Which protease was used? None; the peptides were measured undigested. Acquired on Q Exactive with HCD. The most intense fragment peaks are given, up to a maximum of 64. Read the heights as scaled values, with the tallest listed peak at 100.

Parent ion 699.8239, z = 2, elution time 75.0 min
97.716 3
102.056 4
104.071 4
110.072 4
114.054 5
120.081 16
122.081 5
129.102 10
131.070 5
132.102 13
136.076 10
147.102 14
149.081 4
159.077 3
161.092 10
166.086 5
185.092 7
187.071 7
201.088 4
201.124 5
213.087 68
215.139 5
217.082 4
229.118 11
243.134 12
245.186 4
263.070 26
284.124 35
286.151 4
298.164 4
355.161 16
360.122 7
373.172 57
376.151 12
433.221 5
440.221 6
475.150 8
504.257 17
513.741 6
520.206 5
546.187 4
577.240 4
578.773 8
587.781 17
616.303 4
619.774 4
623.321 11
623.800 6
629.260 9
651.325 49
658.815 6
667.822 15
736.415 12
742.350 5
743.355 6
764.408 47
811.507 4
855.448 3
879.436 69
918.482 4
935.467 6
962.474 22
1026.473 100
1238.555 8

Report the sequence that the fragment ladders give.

The neutral mass of the precursor (m/z 699.8239, 2+) is 1397.633 Da.

y series read C-terminus first; origin at water plus a proton (19.018):
y2 161.092: +142.074 = possibly A + A
y4 373.172: +212.080 = possibly D + P
y5 520.206: +147.034 = M(+15.99)
Delta mass, final y ion to intact peptide (MH+): 878.43 = a gap of unknown composition

We read the b series from the N-terminus, starting from a proton (1.007):
b2 286.151: +285.144 = possibly E + R, or V + W
b3 433.221: +147.070 = F
b4 504.257: +71.036 = A
b5 651.325: +147.068 = F
b6 764.408: +113.083 = L/I
b7 879.436: +115.028 = D
b8 1026.473: +147.037 = M(+15.99)
b10 1238.555: +212.082 = possibly D + P
Remaining mass between the last b ion and MH+ - H2O: 142.07 = possibly A + A

Sequence with mass gaps: [285.144]FAFLDM(+15.99)[212.082][142.074]. Mass does not tell L from I, so L stands for either.

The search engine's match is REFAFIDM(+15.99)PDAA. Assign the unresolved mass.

Gap 285.144 -> RE (285.144)
Gap 212.082 -> PD (212.080)
Gap 142.074 -> AA (142.074)
The whole peptide comes to 1397.629 Da, against 1397.633 measured.

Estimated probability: 99%
Annotation:
* 161.092 = y2 +AA
* 373.172 = y4 +PD
* 520.206 = y5 +M(+15.99)
* 286.151 = b2 +RE
* 433.221 = b3 +F
* 504.257 = b4 +A
* 651.325 = b5 +F
* 764.408 = b6 +I
* 879.436 = b7 +D
* 440.221 = b7 2+
* 1026.473 = b8 +M(+15.99)
* 513.741 = b8 2+
* 1238.555 = b10 +PD
* 619.774 = b10 2+
* 355.161 = y4-H2O
* 962.474 = b8-CH4SO
* 736.415 = a6
* 667.822 = parent-CH4SO 2+
* 159.077 = DA-CO internal
* 185.092 = PD-CO internal
* 187.071 = DA internal
* 201.124 = ID-CO internal
* 213.087 = PD internal
* 229.118 = ID internal
* 263.070 = DM(+15.99) internal
* 284.124 = PDA internal
* 360.122 = DM(+15.99)P internal
* 376.151 = IDM(+15.99) internal
* 475.150 = DM(+15.99)PD internal
* 102.056 = Imm-E
* 120.081 = Imm-F